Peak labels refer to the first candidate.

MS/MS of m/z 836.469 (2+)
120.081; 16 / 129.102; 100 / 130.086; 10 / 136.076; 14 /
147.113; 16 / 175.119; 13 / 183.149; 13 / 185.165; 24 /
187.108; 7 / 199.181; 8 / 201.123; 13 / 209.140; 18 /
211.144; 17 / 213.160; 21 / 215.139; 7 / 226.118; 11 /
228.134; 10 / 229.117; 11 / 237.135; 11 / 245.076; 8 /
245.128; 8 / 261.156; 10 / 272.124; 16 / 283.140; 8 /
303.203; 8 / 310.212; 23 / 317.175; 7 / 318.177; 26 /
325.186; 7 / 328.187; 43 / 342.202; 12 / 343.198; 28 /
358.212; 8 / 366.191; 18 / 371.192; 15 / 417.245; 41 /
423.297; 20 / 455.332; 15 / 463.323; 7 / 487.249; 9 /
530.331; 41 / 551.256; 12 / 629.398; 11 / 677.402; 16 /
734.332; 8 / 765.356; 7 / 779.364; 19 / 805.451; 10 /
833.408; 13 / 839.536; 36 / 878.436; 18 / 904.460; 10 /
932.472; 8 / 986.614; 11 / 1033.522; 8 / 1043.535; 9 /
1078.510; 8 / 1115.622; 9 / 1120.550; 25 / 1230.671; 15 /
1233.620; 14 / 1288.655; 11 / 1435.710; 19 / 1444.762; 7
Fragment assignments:
mz,ion
129.102,y1-H2O
417.245,y4
530.331,y5
839.536,y8
343.198,b3
318.177,y3
310.212,int. PLV
423.297,int. PLVL
211.144,b2-NH3
120.081,F immonium
147.113,y1
1230.671,y11
833.408,b7
629.398,y6
261.156,y2
130.086,y1-NH3
1043.535,b9
358.212,int. FPL
1444.762,y13
325.186,b3-H2O
Possible peptides:
  VKDVDEFPLVLVGNK	99%
Modified residues: none | Calculated mass: 1670.9243 Da | Explained intensity: 45% | Bond coverage: 10 of 14 | Species: Schistosoma mansoni | Observed mass: 1670.923 Da

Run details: The sample was obtained from Schistosoma mansoni. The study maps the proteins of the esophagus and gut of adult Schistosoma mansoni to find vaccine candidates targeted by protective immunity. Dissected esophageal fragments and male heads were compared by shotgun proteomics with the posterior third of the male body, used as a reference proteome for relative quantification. Peptides were produced with trypsin as the protease.